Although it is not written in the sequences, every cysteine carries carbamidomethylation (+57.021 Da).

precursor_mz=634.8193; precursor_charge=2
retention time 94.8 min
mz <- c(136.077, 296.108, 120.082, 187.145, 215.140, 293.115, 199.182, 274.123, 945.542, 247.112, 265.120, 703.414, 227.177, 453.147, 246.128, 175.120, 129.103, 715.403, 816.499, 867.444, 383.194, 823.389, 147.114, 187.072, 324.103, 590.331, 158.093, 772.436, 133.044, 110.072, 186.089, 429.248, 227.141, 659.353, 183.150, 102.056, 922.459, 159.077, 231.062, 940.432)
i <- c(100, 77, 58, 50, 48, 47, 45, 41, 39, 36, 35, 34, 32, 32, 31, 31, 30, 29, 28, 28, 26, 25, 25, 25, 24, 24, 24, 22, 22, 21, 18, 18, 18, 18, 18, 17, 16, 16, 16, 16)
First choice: CYELLNLTSR
Conf.: confident
Mass error: +0.8 ppm | Share of listed intensity explained: 36% | Protein match: Squalene synthase ERG9 (ERG9, A0A1D8PI71) | Species: Candida albicans | Measured neutral mass: 1267.624 Da | Residues the ladder does not order: C1-Y2, N6-S9
Labelled peaks: [(136.077, "imm(Y)"), (296.108, "a2"), (945.542, "y8"), (703.414, "y6"), (453.147, "b3"), (175.120, "y1"), (816.499, "y7"), (324.103, "b2"), (590.331, "y5"), (158.093, "y1-NH3"), (133.044, "a1"), (102.056, "imm(E)")]

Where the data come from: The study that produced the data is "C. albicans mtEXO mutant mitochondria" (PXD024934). This sample is of Candida albicans origin. Sample details: material: isolated mitochondria; extract: FASP trypsin digest. The proteins underwent trypsin digestion. Fragmentation was carried out by HCD, with LTQ Orbitrap Elite as the instrument.